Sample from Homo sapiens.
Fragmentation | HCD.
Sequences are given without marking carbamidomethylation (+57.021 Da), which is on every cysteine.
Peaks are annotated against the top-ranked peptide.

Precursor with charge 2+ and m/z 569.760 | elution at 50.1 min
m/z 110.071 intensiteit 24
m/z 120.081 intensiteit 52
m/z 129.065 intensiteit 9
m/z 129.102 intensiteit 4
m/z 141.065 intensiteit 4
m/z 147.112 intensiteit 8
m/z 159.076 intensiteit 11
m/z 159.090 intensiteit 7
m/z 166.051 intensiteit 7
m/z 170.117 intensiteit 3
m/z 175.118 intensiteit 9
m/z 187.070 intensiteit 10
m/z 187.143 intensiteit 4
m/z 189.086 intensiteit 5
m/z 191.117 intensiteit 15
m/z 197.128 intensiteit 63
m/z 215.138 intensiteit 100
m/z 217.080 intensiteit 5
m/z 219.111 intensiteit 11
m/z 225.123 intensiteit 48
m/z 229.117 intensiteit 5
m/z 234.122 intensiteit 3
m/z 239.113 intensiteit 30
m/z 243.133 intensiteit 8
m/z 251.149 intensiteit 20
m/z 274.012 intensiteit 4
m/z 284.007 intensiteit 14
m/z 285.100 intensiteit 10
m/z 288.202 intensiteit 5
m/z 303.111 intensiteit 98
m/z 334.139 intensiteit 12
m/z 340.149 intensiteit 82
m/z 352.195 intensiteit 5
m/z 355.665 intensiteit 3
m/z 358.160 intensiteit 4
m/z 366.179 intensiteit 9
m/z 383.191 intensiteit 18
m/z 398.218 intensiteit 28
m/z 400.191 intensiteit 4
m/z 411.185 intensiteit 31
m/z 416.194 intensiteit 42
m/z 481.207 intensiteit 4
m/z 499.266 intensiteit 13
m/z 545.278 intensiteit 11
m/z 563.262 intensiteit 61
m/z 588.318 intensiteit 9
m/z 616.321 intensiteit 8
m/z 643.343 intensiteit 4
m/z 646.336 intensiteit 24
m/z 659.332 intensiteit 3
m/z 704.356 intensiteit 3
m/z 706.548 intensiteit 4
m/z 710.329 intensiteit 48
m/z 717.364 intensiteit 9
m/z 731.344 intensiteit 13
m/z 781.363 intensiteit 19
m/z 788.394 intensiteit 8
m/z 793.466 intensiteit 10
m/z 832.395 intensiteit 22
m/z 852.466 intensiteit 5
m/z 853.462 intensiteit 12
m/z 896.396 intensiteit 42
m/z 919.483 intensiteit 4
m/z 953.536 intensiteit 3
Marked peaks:
166.051 → y1 +M(ox)
303.111 → y2 +H
416.194 → y3 +L
563.262 → y4 +F
710.329 → y5 +F
355.665 → y5²⁺
781.363 → y6 +A
896.396 → y7 +D
243.133 → b2 +EL
358.160 → b3 +D
239.113 → y2-CH4SO
285.100 → y2-H2O
352.195 → y3-CH4SO
499.266 → y4-CH4SO
646.336 → y5-CH4SO
717.364 → y6-CH4SO
832.395 → y7-CH4SO
225.123 → b2-H2O
340.149 → b3-H2O
411.185 → b4-H2O
215.138 → a2
159.076 → DA-CO internal
187.070 → DA internal
191.117 → AF-CO internal
219.111 → AF internal
229.117 → LD internal
251.149 → LH internal
334.139 → DAF internal
366.179 → AFF internal
398.218 → FLH internal
481.207 → DAFF internal
110.071 → immonium H
120.081 → immonium F
Candidate sequences:
* ELDAFFLHM(ox)	probable
PTMs: oxidation on M9
Theoretical neutral mass: 1137.5165 Da
Cleavages seen: 7 of 8
Taxon: Homo sapiens
Order not shown by the fragments: E1-L2